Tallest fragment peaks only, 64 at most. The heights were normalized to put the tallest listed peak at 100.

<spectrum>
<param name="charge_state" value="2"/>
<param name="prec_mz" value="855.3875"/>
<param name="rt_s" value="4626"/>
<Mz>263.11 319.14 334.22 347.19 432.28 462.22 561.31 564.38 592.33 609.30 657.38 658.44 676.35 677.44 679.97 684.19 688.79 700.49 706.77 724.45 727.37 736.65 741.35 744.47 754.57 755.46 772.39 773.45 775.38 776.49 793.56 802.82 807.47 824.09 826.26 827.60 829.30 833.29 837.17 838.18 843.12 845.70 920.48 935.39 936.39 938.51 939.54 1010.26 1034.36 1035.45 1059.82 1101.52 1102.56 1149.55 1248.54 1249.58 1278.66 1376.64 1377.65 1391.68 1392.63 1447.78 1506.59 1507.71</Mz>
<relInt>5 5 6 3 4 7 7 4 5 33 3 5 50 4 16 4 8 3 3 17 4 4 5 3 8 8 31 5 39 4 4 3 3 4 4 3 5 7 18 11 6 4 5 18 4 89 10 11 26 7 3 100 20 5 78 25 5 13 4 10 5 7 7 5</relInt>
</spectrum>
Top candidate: DFAQFYYVDELDGK
Confidence: very strong, 99%
Calculated mass: 1708.7621 Da | Precursor mass error: -0.9 ppm | Matched intensity: 84% | Backbone bonds with an ion: 11 of 13 | From protein: Mucin 12 (C9WLU1) | Position in protein: 164-177 | Neutral mass: 1708.760 Da | Residues whose order the peaks leave open: D1-F2, G13-K14
Assignments:
* 263.11 = b2
* 319.14 = y3
* 334.22 = b3
* 432.28 = y4
* 462.22 = b4
* 561.31 = y5
* 592.33 = b5-NH3
* 609.30 = b5
* 676.35 = y6
* 677.44 = y6 iso1
* 679.97 = y11-H2O 2+
* 688.79 = y11 2+
* 724.45 = y12 2+
* 744.47 = a6
* 755.46 = b6-NH3
* 772.39 = b6
* 773.45 = b6 iso1
* 775.38 = y7
* 776.49 = y7 iso1
* 920.48 = y8-H2O
* 935.39 = b7
* 936.39 = b7 iso1
* 938.51 = y8
* 939.54 = y8 iso1
* 1034.36 = b8
* 1035.45 = b8 iso1
* 1101.52 = y9
* 1102.56 = y9 iso1
* 1149.55 = b9
* 1248.54 = y10
* 1249.58 = y10 iso1
* 1278.66 = b10
* 1376.64 = y11
* 1377.65 = y11 iso1
* 1391.68 = b11
* 1392.63 = b11 iso1
* 1447.78 = y12
* 1506.59 = b12
* 1507.71 = b12 iso1

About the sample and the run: The proteins underwent trypsin digestion. The instrument was LTQ Orbitrap Velos, and the fragmentation method was CID. Fragment masses are of low resolution, good to about 0.5 m/z.